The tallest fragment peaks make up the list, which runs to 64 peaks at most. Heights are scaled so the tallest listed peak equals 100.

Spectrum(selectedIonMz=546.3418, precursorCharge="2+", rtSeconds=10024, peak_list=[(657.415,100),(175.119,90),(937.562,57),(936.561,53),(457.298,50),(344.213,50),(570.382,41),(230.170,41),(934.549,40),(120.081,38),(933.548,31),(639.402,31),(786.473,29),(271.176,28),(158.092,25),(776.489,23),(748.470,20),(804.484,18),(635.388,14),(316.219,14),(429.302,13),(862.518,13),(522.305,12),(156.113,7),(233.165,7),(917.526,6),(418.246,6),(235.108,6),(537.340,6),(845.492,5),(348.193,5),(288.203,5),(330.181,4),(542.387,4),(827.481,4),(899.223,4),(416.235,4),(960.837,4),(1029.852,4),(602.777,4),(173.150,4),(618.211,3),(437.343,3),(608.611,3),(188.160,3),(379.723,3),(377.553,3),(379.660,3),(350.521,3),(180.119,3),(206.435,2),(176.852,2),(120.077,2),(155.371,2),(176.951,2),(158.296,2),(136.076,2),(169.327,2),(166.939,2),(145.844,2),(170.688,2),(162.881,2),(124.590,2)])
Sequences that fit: {"(tmt)-NILSFLR": "75%", "(tmt)-NLLSFLR": "10%", "(tmt)-NLISFIR": "10%"}
The I/L forms fit the peaks equally well.
Neutral mass: 1090.669 Da
Peak labels (best match):
* 120.081 = immonium F
* 158.092 = y1-NH3
* 175.119 = y1
* 230.170 = intact tag
* 235.108 = internal SF
* 271.176 = y2-NH3
* 288.203 = y2
* 316.219 = a1
* 330.181 = internal LSF-H2O
* 344.213 = b1
* 348.193 = internal LSF
* 418.246 = y3-NH3
* 429.302 = a2
* 457.298 = b2
* 522.305 = y4
* 537.340 = p-H2O²⁺
* 542.387 = a3
* 570.382 = b3
* 635.388 = y5
* 639.402 = b4-H2O
* 657.415 = b4
* 748.470 = y6
* 776.489 = a5
* 786.473 = b5-H2O
* 804.484 = b5

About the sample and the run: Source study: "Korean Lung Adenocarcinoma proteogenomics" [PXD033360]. Organism(s): Homo sapiens. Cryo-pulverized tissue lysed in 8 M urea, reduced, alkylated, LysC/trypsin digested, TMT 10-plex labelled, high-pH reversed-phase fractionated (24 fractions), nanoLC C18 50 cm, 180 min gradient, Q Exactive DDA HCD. Sample details: material: lung tissue; clinical group: never-smoker lung adenocarcinoma without EGFR or ALK alteration; extract: tryptic peptides, high-pH reversed-phase fraction, global proteome; fraction: 8. Digestion protease: trypsin. Fragment spectra were generated by HCD and measured on Q Exactive.